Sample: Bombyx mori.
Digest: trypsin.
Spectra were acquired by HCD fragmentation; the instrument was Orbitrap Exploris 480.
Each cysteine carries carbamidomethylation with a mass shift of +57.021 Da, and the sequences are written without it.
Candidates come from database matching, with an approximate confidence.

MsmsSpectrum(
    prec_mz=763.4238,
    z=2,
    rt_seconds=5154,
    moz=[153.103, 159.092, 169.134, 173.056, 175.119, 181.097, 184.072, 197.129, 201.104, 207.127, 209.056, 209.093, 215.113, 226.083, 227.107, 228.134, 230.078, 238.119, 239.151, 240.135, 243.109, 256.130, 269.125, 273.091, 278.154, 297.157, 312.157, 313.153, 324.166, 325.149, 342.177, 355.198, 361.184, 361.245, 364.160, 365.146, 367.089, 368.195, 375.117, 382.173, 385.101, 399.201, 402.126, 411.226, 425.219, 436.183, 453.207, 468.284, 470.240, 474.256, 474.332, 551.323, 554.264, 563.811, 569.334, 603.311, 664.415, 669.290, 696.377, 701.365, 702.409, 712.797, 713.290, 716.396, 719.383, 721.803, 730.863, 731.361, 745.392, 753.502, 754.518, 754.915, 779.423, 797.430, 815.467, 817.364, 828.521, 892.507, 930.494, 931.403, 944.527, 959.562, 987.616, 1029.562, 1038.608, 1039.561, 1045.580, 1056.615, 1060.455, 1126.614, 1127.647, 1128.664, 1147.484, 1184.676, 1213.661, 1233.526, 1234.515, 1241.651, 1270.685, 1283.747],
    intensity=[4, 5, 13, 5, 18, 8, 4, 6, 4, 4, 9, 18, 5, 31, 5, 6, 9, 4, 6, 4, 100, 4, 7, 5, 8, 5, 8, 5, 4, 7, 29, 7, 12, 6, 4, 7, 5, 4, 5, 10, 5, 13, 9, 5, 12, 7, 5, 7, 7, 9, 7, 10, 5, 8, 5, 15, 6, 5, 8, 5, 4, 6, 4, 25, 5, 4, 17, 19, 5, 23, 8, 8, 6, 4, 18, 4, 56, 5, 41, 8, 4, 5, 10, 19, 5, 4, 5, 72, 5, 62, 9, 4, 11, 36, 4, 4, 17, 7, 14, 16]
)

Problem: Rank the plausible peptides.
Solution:
1. NQVGAPMPGTVLTIK (almost certain, 99%)

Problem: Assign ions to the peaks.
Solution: 215.113 a2+ | 226.083 b2-NH3+ | 228.134 int VGA | 238.119 int PGT-H2O | 243.109 b2+ | 256.130 int PGT | 324.166 b3-H2O+ | 325.149 b3-NH3+ | 342.177 b3+ | 355.198 int PGTV | 361.245 y3+ | 382.173 b4-NH3+ | 399.201 b4+ | 453.207 b5-NH3+ | 468.284 int PGTVL | 470.240 b5+ | 474.332 y4+ | 569.334 int PGTVLT | 754.915 precursor-NH3++ | 828.521 y8+ | 959.562 y9+ | 1038.608 y10-H2O+ | 1056.615 y10+ | 1127.647 y11+ | 1184.676 y12+ | 1283.747 y13+
Probable second peptide in the scan: GDNDPVDVIEIGER (2+, m/z 764.37): 173.056 b2+ | 175.119 y1+ | 361.184 y3+ | 402.126 b4+ | 603.311 y5+ | 716.396 y6+ | 815.467 y7+ | 930.494 y8+ | 1029.562 y9+ | 1126.614 y10+